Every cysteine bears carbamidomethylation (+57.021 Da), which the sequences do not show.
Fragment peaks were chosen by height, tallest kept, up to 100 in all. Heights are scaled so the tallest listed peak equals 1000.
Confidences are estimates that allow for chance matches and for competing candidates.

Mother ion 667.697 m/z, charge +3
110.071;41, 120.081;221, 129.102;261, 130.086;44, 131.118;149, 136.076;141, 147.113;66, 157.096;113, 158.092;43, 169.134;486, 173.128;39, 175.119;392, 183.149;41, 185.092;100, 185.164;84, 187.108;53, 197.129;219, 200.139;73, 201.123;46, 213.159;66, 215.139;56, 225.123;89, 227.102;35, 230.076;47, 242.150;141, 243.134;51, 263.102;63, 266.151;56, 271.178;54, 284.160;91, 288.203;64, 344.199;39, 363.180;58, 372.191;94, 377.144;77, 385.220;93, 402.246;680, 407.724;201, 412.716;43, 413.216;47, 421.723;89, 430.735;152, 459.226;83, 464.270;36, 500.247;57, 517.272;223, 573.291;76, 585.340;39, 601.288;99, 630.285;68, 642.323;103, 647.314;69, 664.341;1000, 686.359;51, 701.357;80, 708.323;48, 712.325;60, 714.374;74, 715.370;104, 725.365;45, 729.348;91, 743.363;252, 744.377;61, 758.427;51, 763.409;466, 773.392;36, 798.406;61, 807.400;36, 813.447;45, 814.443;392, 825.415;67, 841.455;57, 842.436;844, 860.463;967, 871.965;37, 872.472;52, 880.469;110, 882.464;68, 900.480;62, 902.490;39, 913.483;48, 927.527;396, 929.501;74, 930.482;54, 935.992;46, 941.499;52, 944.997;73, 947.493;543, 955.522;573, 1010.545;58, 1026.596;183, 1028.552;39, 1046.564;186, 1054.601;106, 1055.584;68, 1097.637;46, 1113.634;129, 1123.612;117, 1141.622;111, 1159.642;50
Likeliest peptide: IQEDRTVIVSPVFDNIR
Match confidence: 0.99
Not ruled out: none found
Modifications: none | Chemical formula: C88H145N25O28 | Calculated monoisotopic mass: 2000.0691 Da | Explained intensity: 76% | Backbone bonds with an ion: 13 of 16
Annotated peaks: 175.119 -> y1; 288.203 -> y2; 402.246 -> y3; 517.272 -> y4; 664.341 -> y5; 763.409 -> y6; 860.463 -> y7; 430.735 -> y7²⁺; 947.493 -> y8; 1046.564 -> y9; 1159.642 -> y10; 880.469 -> y15²⁺; 242.150 -> b2; 642.323 -> b5; 743.363 -> b6; 372.191 -> b6²⁺; 842.436 -> b7; 421.723 -> b7²⁺; 955.522 -> b8; 1141.622 -> b10; 158.092 -> y1-NH3; 271.178 -> y2-NH3; 385.220 -> y3-NH3; 500.247 -> y4-NH3; 647.314 -> y5-NH3; 1028.552 -> y9-H2O; 871.965 -> y15-NH3²⁺; 935.992 -> y16-NH3²⁺; 225.123 -> b2-NH3; 363.180 -> b6-H2O²⁺; 825.415 -> b7-NH3; 412.716 -> b7-H2O²⁺; 1123.612 -> b10-H2O; 715.370 -> a6; 814.443 -> a7; 927.527 -> a8; 157.096 -> internal-SP-CO; 169.134 -> internal-PV-CO; 173.128 -> internal-TV-CO; 185.092 -> internal-SP; 185.164 -> internal-VI-CO; 187.108 -> internal-VS; 197.129 -> internal-PV; 201.123 -> internal-TV; 213.159 -> internal-VI; 230.076 -> internal-DN; 263.102 -> internal-FD; 266.151 -> internal-VSP-H2O; 284.160 -> internal-VSP; 344.199 -> internal-PVF; 377.144 -> internal-FDN; 459.226 -> internal-PVFD; 120.081 -> imm. F; 872.472 -> y15-NH3²⁺ isotope

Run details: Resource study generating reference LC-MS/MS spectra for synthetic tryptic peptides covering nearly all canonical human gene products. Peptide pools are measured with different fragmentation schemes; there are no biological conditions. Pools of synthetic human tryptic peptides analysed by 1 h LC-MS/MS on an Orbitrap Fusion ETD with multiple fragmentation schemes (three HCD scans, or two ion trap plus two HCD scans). Conditions of this sample: run type: standard. Acquired with HCD fragmentation. Origin: chemical peptide synthesis.